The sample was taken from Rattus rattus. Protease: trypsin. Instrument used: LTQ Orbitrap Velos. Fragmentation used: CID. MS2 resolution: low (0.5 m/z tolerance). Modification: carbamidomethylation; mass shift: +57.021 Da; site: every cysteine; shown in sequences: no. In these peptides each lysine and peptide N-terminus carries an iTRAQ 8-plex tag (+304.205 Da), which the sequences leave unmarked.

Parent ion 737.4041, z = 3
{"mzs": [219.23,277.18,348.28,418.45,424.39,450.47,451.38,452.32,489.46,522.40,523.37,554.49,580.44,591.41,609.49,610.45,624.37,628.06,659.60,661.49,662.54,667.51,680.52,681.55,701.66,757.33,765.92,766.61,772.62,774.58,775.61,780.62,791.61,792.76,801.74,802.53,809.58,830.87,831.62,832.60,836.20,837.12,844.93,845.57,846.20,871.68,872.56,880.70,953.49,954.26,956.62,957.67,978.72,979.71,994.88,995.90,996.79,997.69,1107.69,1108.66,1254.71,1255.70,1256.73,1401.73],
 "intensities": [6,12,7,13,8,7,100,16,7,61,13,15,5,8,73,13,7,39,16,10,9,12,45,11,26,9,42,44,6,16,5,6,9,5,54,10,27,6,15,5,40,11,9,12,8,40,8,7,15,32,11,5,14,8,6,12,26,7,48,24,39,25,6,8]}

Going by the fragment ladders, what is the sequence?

A neutral mass of 2209.190 Da follows from the precursor at m/z 737.4041 with charge 3+.

Here is the y series, read from the C-terminus and starting from water plus a proton (19.018):
y1 451.38: +432.36 = K(+304.21)
y2 522.40: +71.02 = A
y3 609.49: +87.09 = S
y4 680.52: +71.03 = A
y5 809.58: +129.06 = E
y6 956.62: +147.04 = F
The gap from the last y ion to the whole peptide (MH+) is 1253.58, which corresponds to an unassigned stretch

For the b series, read from the N-terminus and start from a proton (1.007):
b1 418.45: +417.44 = L/I with the terminal +304.21
b2 489.46: +71.01 = A
b4 661.49: +172.03 = a mass that would fit A + T, or D + G
b5 774.58: +113.09 = L/I
b6 831.62: +57.04 = G
b7 978.72: +147.10 = F
b8 1107.69: +128.97 = E
b9 1254.71: +147.02 = F
b10 1401.73: +147.02 = F

Putting the steps together: LA[gap 172.03]LGFEFFEASAK. This is not a full sequence. L = Leu or Ile.

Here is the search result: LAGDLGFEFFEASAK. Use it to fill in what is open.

172.03: GD, 172.048 by calculation
Whole peptide: calculated 2209.188 Da, measured 2209.190.

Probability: 99%
Peaks accounted for:
ion	m/z
y1 +K	451.38
y2 +A	522.40
y3 +S	609.49
y4 +A	680.52
y5 +E	809.58
y6 +F	956.62
b1 +L	418.45
b2 +A	489.46
b4 +GD	661.49
b5 +L	774.58
b6 +G	831.62
b7 +F	978.72
b8 +E	1107.69
b8 2+	554.49
b9 +F	1254.71
b9 2+	628.06
b10 +F	1401.73
b10 2+	701.66
b11 2+ +E	765.92
b12 2+ +A	801.74
b13 2+ +S	844.93
b14 2+ +A	880.70
y3-H2O	591.41
y5-H2O	791.61
b13-H2O 2+	836.20
b14-H2O 2+	871.68
y1 13C	452.32
y2 13C	523.37
y3 13C	610.45
y4 13C	681.55
y5-H2O 13C	792.76
b6 13C	832.60
y6 13C	957.67
b7 13C	979.71
b8 13C	1108.66
b9 13C	1255.70